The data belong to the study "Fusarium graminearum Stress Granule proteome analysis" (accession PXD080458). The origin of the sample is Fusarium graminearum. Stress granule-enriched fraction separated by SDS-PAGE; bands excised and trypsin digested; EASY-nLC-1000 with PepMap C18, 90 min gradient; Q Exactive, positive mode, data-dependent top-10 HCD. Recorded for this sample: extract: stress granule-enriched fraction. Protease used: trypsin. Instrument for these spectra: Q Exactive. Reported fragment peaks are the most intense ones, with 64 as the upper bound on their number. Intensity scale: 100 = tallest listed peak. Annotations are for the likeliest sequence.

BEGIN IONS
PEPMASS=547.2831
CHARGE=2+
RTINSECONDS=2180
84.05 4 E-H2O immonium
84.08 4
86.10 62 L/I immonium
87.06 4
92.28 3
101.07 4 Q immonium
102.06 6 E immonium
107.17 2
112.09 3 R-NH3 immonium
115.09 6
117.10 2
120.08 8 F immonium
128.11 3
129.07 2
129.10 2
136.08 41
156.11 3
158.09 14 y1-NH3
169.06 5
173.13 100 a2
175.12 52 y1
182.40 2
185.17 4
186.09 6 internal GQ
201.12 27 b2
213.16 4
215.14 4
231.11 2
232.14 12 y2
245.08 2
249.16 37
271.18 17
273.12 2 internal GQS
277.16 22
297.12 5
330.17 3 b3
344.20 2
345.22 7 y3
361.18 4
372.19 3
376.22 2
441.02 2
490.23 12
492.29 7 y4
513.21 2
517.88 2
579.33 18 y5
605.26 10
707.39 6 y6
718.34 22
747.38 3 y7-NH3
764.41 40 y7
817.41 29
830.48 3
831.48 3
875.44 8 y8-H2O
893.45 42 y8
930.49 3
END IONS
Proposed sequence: SLEGQSFLGR
P(correct): 0.99
Modified residues: none; Molecular formula: C47H76N14O16; Calculated mass: 1092.5564 Da; Bonds covered: 8 of 9; Protein's organism: Gibberella zeae; Measured neutral mass: 1092.552 Da; Stretches of unproven order: S1-L2